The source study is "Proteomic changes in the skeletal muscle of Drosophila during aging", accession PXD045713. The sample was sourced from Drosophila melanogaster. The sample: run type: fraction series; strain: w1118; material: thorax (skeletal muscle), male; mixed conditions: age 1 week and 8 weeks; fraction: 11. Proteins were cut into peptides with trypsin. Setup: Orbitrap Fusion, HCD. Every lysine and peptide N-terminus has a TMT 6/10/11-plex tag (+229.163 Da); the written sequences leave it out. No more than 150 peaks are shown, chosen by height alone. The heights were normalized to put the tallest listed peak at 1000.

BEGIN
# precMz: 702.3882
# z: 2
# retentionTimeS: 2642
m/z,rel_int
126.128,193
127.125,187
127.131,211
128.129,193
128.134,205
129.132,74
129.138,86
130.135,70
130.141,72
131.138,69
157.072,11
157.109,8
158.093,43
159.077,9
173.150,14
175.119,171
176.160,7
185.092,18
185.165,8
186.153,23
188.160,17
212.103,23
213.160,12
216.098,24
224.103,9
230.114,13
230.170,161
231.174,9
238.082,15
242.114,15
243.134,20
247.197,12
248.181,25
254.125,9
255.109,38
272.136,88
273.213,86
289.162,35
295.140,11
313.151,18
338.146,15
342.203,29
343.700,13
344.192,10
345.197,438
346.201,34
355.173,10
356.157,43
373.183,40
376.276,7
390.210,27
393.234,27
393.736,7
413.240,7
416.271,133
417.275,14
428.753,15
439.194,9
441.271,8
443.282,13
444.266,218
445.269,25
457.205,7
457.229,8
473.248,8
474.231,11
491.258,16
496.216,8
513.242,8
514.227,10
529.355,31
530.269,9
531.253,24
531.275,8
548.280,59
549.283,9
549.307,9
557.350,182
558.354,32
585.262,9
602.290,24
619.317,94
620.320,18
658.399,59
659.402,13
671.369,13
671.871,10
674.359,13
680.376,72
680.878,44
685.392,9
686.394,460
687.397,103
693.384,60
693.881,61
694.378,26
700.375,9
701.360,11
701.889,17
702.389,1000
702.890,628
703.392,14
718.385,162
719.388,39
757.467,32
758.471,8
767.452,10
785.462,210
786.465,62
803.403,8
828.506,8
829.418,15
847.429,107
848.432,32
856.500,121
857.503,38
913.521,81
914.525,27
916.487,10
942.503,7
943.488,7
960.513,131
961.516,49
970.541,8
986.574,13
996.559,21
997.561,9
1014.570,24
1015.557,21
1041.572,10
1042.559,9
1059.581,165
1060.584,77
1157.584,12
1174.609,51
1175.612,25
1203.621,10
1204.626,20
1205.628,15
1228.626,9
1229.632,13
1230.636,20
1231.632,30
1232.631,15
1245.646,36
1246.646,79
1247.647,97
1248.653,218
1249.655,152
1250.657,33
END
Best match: DVLEVAGTTNR
Confidence: 99%
Molecular formula: C56[13C]4H103N16[15N]O21; Calculated mass: 1402.7619 Da; Share of listed intensity explained: 82%; Cleavages seen: 10 of 10; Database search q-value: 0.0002; Source protein: Glycogen-binding subunit 76A (Gbs-76A, Q9VVY3); Position in protein: 261-271; Organism: Drosophila melanogaster; Neutral mass: 1402.762 Da
Matched peaks: 175.12 (y1), 289.16 (y2), 390.21 (y3), 491.26 (y4), 548.28 (y5), 619.32 (y6), 718.39 (y7), 847.43 (y8), 960.51 (y9), 1059.58 (y10), 345.20 (b1), 444.27 (b2), 557.35 (b3), 686.39 (b4), 785.46 (b5), 856.50 (b6), 913.52 (b7), 1014.57 (b8), 157.11 (y1-H2O), 158.09 (y1-NH3), 272.14 (y2-NH3), 373.18 (y3-NH3), 473.25 (y4-H2O), 474.23 (y4-NH3), 530.27 (y5-H2O), 531.25 (y5-NH3), 602.29 (y6-NH3), 700.38 (y7-H2O), 829.42 (y8-H2O), 942.50 (y9-H2O), 943.49 (y9-NH3), 1041.57 (y10-H2O), 1042.56 (y10-NH3), 767.45 (b5-H2O), 996.56 (b8-H2O), 416.27 (a2), 529.36 (a3), 658.40 (a4), 757.47 (a5), 828.51 (a6), 986.57 (a8), 693.38 (parent-H2O 2+), 693.88 (parent-NH3 2+), 702.39 (parent 2+), 159.08 (internal GT), 185.17 (internal VL-CO), 212.10 (internal AGT-H2O), 213.16 (internal VL), 216.10 (internal TN), 230.11 (internal AGT), 243.13 (internal LE), 342.20 (internal VLE), 413.24 (internal LEVA), 441.27 (internal VLEV), 230.17 (whole tag), 126.13 (reporter ion), 127.13 (reporter ion), 127.13 (reporter ion), 128.13 (reporter ion), 128.13 (reporter ion), 129.13 (reporter ion), 129.14 (reporter ion), 130.14 (reporter ion), 130.14 (reporter ion), 131.14 (reporter ion), 231.17 (whole tag M+1), 346.20 (b1 M+1), 417.28 (a2 M+1), 445.27 (b2 M+1), 549.28 (y5 M+1), 558.35 (b3 M+1), 620.32 (y6 M+1), 659.40 (a4 M+1), 687.40 (b4 M+1), 694.38 (parent-NH3 2+ M+1), 702.89 (parent 2+ M+1), 703.39 (parent 2+ M+2), 719.39 (y7 M+1), 758.47 (a5 M+1), 786.47 (b5 M+1), 848.43 (y8 M+1), 857.50 (b6 M+1), 914.53 (b7 M+1), 961.52 (y9 M+1), 997.56 (b8-H2O M+1), 1060.58 (y10 M+1)